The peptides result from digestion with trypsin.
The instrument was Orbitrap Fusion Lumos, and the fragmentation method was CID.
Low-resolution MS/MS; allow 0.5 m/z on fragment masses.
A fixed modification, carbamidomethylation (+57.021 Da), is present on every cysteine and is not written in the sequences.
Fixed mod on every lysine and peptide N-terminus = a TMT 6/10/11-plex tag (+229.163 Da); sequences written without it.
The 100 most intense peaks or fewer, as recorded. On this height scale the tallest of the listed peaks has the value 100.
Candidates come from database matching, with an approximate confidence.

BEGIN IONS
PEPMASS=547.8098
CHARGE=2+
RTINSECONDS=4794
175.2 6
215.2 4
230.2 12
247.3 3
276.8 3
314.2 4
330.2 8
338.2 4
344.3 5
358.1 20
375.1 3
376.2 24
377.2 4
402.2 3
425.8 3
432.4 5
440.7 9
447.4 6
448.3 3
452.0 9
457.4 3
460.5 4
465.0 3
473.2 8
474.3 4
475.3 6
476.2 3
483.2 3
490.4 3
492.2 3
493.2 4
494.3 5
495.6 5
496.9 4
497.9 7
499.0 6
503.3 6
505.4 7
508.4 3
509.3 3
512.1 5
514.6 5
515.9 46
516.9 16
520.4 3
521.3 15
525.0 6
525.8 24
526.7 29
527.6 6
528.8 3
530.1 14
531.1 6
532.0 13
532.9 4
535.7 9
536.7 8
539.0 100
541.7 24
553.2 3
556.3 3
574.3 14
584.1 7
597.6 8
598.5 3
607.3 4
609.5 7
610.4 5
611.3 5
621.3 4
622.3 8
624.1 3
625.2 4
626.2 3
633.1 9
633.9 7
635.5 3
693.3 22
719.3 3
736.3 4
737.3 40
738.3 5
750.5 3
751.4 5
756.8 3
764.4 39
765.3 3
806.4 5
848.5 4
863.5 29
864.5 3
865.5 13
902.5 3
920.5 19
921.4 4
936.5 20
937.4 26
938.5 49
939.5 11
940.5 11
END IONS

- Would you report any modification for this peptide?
  None to report.

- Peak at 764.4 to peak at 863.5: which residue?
  Between the peaks lies a gap of 99.1, matching valine (V), for which the residue mass is 99.1.

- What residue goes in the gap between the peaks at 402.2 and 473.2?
  Subtraction gives 71.0, which matches the residue mass of alanine (A) (71.0).

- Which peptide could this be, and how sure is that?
  QYTAAVGR
Conf.: almost certain
Also possible: none

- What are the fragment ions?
  539.0 precursor-H2O++, 737.3 y(7), 764.4 b(5), 863.5 b(6), 693.3 b(4), 358.1 b(1), 920.5 b(7), 521.3 b(2), 574.3 y(6), 330.2 a(1), 473.2 y(5), 622.3 b(3), 503.3 b(2)-H2O, 738.3 y(7) 13C, 493.2 a(2), 314.2 y(3)-NH3, 921.4 b(7) 13C, 556.3 y(6)-H2O, 719.3 y(7)-H2O, 902.5 b(7)-H2O, 765.3 b(5) 13C, 864.5 b(6) 13C, 402.2 y(4)

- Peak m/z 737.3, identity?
  m/z 737.3 represents y(7), namely the last 7 residues (YTAAVGR), charge 1+.

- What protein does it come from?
  Inter alpha-trypsin inhibitor, heavy chain 4 (Itih4, F7EYF5), residues 104 to 111.

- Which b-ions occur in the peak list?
  b1, b2, b3, b4, b5, b6 and b7.

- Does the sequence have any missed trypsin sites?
  None present.